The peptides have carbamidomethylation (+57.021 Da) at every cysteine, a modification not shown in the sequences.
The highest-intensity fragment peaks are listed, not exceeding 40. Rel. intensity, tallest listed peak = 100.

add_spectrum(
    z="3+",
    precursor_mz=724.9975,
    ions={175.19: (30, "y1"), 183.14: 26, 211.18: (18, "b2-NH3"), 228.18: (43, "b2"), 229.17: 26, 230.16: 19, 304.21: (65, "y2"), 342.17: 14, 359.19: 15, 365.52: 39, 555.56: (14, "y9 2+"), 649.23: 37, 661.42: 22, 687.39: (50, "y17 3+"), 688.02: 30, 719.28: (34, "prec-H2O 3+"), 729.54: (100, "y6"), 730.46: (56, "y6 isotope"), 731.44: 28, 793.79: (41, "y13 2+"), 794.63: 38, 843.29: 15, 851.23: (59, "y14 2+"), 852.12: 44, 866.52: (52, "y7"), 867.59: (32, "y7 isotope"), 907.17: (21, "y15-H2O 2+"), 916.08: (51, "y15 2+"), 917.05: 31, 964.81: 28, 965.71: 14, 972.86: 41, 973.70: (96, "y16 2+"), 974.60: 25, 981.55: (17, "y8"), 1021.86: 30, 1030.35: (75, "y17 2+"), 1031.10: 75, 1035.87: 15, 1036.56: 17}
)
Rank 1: INN[Deamidated]EDN[Deamidated]SQFKDHPTLNER
Confidence: 25%
Lower-ranked matches: INNEDN[Deamidated]SQ[Deamidated]FKDHPTLNER - 20%; INN[Deamidated]EDNSQ[Deamidated]FKDHPTLNER - 20%; INNEDN[Deamidated]SQFKDHPTLN[Deamidated]ER - 10%
Localization is not certain.
Neutral mass: 2171.971 Da

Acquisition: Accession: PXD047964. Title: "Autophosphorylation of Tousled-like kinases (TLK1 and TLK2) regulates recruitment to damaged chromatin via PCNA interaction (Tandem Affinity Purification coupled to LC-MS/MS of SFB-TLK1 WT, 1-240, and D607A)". Species sampled: Homo sapiens. The sample: strain: HEK293T; material: cells; treatment: tandem affinity purification with SFB-TLK1 bait; extract: streptavidin and S-protein affinity purified complexes. Cleaved with trypsin. The spectra were recorded on Orbitrap Fusion Lumos. MS2 resolution: low (0.5 m/z tolerance).